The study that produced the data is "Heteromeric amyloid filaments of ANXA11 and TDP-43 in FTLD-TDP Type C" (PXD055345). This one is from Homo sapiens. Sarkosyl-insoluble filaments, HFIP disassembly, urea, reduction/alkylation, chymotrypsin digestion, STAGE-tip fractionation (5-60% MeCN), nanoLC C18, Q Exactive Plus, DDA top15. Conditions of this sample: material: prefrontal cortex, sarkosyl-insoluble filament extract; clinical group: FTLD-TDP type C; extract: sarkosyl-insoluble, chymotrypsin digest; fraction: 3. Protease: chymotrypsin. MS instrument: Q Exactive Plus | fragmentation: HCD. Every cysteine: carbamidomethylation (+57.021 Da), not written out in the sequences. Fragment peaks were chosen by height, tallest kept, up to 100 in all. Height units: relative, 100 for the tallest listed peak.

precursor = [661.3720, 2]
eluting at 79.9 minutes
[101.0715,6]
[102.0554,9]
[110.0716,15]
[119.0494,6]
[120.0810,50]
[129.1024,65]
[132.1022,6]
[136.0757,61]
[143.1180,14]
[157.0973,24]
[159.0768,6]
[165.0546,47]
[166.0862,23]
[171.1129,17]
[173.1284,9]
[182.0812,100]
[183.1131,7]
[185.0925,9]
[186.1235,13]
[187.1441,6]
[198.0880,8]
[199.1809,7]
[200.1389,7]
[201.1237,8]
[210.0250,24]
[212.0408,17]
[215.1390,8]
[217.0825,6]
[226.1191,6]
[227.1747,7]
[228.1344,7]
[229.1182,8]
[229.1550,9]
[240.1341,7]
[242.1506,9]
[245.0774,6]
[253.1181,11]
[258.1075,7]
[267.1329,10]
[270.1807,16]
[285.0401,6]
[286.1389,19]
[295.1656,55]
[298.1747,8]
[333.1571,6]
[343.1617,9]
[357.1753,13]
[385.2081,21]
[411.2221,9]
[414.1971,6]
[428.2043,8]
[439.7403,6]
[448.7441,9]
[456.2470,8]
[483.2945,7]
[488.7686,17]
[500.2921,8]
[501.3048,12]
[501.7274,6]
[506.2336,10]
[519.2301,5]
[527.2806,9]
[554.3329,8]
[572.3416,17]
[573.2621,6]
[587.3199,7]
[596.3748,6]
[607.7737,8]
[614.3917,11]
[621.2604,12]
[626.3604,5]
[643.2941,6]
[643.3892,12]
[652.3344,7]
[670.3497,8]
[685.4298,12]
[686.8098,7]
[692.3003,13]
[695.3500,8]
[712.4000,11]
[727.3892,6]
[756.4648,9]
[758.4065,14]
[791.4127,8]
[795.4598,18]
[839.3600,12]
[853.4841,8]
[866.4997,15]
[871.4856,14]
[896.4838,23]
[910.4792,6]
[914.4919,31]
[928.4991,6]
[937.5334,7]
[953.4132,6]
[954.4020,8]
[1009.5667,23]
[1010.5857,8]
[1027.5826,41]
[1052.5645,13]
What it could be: {"VGLDAAGKTTILY": 0.99}
Mods: none
Elemental formula: C60H100N14O19
Monoisotopic mass: 1320.7289 Da
Mass error: +0.4 ppm
Explained intensity: 43%
Neutral mass: 1320.729 Da
Explained peaks: 182.0812 [y1] | 129.1024 [a2] | 136.0757 [Imm-Y] | 295.1656 [y2] | 1027.5826 [b11] | 914.4919 [b10] | 157.0973 [b2] | 896.4838 [b10-H2O] | 1009.5667 [b11-H2O] | 385.2081 [b4] | 286.1389 [int. GLD] | 795.4598 [y7] | 270.1807 [b3] | 866.4997 [y8] | 357.1753 [int. GLDA] | 1052.5645 [y10] | 712.4000 [b8] | 448.7441 [b10-H2O++] | 527.2806 [b6] | 456.2470 [b5] | 258.1075 [int. DAA] | 937.5334 [y9]